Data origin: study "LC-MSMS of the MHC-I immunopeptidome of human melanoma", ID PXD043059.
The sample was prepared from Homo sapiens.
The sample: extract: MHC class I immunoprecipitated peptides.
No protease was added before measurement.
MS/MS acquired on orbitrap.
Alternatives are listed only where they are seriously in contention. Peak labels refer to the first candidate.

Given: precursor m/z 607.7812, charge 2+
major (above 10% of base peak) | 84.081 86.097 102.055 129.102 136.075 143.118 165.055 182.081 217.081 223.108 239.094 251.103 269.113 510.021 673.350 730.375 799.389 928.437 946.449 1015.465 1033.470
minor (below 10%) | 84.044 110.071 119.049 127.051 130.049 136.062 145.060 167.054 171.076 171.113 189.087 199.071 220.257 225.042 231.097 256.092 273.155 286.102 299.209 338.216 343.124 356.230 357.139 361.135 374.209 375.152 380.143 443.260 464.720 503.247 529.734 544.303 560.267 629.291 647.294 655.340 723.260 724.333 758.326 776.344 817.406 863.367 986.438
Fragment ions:
182.081  y1 +Y
269.113  y2 +S
171.113  b2 +GL
299.209  b3 +K
356.230  b4 +G
443.260  b5 +S
544.303  b6 +T
673.350  b7 +E
730.375  b8 +G
817.406  b9 +S
946.449  b10 +E
1033.470  b11 +S
251.103  y2-H2O
380.143  y3-H2O
338.216  b4-H2O
655.340  b7-H2O
799.389  b9-H2O
928.437  b10-H2O
464.720  b10-H2O++
1015.465  b11-H2O
143.118  a2
127.051  internal GS-H2O
145.060  internal GS
171.076  internal ST-H2O
189.087  internal ST
199.071  internal SE-H2O
217.081  internal SE
231.097  internal TE
273.155  internal KGS
361.135  internal GSES
375.152  internal GSTE
84.044  imm. E-H2O
84.081  imm. K-NH3
86.097  imm. L/I
102.055  imm. E
136.075  imm. Y
Best candidate: GLKGSTEGSESY
How sure: 99%
PTMs: none; Calculated mass: 1213.5463 Da; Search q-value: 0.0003; From protein: DNA replication licensing factor MCM6 (MCM6, Q14566); Precursor neutral mass: 1213.548 Da; Residues the ladder does not order: G1-L2